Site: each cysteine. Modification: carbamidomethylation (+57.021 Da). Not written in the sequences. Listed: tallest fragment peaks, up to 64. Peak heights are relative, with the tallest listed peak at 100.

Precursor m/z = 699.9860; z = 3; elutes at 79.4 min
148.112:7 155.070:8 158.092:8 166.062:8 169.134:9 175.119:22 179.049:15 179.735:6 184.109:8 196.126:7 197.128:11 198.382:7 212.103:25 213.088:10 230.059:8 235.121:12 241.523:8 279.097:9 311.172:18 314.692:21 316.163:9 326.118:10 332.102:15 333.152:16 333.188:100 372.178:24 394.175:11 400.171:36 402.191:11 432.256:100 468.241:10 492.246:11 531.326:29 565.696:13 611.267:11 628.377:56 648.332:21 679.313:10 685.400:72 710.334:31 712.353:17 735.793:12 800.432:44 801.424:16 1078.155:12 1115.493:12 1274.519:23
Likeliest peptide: M(+15.99)VHPNVICDGCNGPVVGTR
Certainty: 0.85
Modifications: oxidation on M1; Formula: C85H140N28O28S3; Calculated mass: 2096.9554 Da; Intensity explained: 58%; Precursor neutral mass: 2096.936 Da; Order taken from the database: M1-N12, G17-T18
Ion assignments:
148.112 7 ?
155.070 8 ?
158.092 8 y1-17
166.062 8 ?
169.134 9 int. PV-28
175.119 22 y1
179.049 15 ?
179.735 6 ?
184.109 8 int. PN-28
196.126 7 ?
197.128 11 int. PV
198.382 7 ?
212.103 25 int. PN
213.088 10 ?
230.059 8 ?
235.121 12 int. HP
241.523 8 ?
279.097 9 ?
311.172 18 int. PNV
314.692 21 y6^2
316.163 9 y3-17
326.118 10 ?
332.102 15 int. GCN
333.152 16 ?
333.188 100 y3
372.178 24 ?
394.175 11 ?
400.171 36 ?
402.191 11 ?
432.256 100 y4
468.241 10 ?
492.246 11 ?
531.326 29 y5
565.696 13 ?
611.267 11 ?
628.377 56 y6
648.332 21 ?
679.313 10 ?
685.400 72 y7
710.334 31 ?
712.353 17 ?
735.793 12 b13^2
800.432 44 ?
801.424 16 ?
1078.155 12 ?
1115.493 12 ?
1274.519 23 y12-17

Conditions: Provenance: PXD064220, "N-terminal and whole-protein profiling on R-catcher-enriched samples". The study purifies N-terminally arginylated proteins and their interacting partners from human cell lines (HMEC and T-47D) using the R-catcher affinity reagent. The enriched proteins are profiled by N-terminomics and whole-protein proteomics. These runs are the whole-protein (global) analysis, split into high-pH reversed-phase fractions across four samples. Conditions of this sample: organism: Homo sapiens; material: cell line lysate, R-catcher-enriched proteins; treatment: R-catcher pull-down (N-terminal arginylation binder); extract: whole-protein tryptic digest, high-pH RPLC fractionated; fraction: high-pH fraction 02. Enzymatic digestion was performed using trypsin. Instrument and fragmentation method: Q Exactive, HCD.